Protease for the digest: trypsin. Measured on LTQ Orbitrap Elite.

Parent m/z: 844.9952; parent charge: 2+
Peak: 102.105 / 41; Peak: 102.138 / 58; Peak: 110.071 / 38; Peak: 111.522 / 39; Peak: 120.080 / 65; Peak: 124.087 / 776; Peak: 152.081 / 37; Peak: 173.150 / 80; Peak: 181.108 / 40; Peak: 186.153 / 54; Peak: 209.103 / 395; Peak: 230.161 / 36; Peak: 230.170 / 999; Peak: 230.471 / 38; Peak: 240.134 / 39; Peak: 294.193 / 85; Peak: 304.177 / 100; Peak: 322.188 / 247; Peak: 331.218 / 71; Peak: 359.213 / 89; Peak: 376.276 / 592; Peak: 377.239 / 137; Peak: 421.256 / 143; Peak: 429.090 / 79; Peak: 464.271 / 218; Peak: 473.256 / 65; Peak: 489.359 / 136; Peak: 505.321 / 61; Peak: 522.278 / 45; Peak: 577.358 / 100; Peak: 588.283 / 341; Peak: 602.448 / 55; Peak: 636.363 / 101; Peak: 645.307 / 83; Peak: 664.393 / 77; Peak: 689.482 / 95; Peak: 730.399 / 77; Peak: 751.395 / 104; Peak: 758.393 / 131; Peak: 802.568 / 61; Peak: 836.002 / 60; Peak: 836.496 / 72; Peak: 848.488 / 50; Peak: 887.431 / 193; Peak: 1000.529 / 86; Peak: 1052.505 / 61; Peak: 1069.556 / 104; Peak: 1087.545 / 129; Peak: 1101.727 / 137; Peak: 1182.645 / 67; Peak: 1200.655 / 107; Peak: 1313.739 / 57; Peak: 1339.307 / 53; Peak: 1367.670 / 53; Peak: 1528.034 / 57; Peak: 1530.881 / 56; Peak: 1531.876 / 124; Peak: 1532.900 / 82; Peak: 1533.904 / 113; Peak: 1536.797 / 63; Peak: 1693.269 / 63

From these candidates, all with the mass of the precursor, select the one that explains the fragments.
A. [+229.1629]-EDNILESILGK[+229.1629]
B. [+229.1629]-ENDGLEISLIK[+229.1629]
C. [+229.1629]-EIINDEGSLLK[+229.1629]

Candidate B.

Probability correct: 0.99
What each peak is: whole tag 230.170 | a1 331.218 | b1 359.213 | y1 376.276 | b2 473.256 | y2 489.359 | b3 588.283 | y3 602.448 | b4 645.307 | y4 689.482 | a5 730.399 | b5 758.393 | y5 802.568 | precursor-18(2+) 836.002 | precursor-17(2+) 836.496 | b6 887.431 | b7 1000.529 | b8-18 1069.556 | b8 1087.545 | y8 1101.727 | b10 1313.739